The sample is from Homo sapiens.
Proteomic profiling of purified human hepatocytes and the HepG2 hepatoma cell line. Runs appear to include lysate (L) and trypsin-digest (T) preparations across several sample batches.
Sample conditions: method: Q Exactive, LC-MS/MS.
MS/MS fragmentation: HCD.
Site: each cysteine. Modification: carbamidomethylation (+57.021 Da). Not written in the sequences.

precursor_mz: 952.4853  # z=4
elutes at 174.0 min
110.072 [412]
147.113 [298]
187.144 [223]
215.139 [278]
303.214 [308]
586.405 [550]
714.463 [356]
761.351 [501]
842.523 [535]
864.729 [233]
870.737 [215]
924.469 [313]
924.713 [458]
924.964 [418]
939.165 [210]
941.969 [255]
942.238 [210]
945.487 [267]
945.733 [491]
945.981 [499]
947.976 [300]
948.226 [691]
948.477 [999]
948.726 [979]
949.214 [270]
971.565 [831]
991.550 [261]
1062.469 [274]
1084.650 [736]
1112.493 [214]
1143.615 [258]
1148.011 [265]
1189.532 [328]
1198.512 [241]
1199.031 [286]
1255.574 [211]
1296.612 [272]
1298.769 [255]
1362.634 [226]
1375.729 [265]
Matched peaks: [(147.11, "y1 +K"), (303.21, "y2 +R"), (586.41, "y5 +GLI"), (714.46, "y6 +Q"), (842.52, "y7 +Q"), (971.57, "y8 +E"), (1084.65, "y9 +L"), (1298.77, "y11 +TL"), (1143.62, "y21^2+"), (761.35, "b12^2+"), (1112.49, "b19^2+"), (1148.01, "b20^2+ +A"), (870.74, "b23^3+ +TLT"), (991.55, "y18-NH3^2+"), (1189.53, "b21-H2O^2+"), (947.98, "p-H2O^4+"), (948.23, "p-NH3^4+"), (187.14, "internal-TL-CO"), (215.14, "internal-TL"), (110.07, "Imm-H"), (948.48, "p-NH3^4+ isotope"), (948.73, "p-NH3^4+ 2nd isotope")]
Likeliest peptide: (ac)-RLCQPEGIHICDGTEAENTATLTLLEQQGLIRK 90%
Calculated mass: 3805.9091 Da | Share of listed intensity explained: 64% | Bonds covered: 12 of 32 | Neutral mass: 3805.912 Da | Order not shown by the fragments: R1-D12, G13-T19, T21-L22, G29-I31